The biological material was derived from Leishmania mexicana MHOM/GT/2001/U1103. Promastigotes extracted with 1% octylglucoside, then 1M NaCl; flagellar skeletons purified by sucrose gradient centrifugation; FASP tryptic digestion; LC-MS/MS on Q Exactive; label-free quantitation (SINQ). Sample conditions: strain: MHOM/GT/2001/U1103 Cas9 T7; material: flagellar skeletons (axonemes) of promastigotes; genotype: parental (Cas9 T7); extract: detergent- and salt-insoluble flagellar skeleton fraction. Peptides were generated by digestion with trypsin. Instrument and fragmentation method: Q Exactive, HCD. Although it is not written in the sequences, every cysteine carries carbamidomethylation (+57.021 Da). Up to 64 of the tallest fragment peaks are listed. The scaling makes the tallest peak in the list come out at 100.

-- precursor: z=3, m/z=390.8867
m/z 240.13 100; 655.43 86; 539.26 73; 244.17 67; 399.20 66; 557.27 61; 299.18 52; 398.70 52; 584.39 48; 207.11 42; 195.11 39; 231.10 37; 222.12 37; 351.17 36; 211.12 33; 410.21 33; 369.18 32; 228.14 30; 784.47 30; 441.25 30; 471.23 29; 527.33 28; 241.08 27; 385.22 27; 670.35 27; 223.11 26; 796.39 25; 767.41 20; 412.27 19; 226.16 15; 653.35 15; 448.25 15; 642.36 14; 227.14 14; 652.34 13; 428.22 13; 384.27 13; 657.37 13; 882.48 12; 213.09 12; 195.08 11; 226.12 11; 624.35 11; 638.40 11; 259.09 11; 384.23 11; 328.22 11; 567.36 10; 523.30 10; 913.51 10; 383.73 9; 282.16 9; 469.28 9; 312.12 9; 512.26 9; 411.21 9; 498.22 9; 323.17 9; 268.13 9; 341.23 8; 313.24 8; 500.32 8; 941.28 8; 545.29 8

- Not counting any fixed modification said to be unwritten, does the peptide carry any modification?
  No, nothing to report.

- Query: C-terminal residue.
  K (lysine).

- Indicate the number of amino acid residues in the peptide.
  It contains 10 residues.

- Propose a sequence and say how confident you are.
  EKEEAARLPK 99%

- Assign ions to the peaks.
  226.16 (y2-18), 227.14 (y2-17), 240.13 (b2-18), 244.17 (y2), 299.18 (int AAR), 328.22 (y6^2), 341.23 (int ARL), 369.18 (b3-18), 383.73 (y7-18^2), 384.23 (y7-17^2), 385.22 (parent-17^3), 398.70 (b7-18^2), 399.20 (b7-17^2), 412.27 (int AARL), 428.22 (int EAAR), 448.25 (y8-18^2), 498.22 (b4-18), 567.36 (y5-17), 584.39 (y5), 638.40 (y6-17), 655.43 (y6), 784.47 (y7), 796.39 (b7-18), 913.51 (y8)

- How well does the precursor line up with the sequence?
  By calculation the m/z is 390.8874, which means an error of -1.8 ppm.

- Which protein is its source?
  Uncharacterized protein (LMXM_08_29_2560, E9ALG8), residues 391 to 400.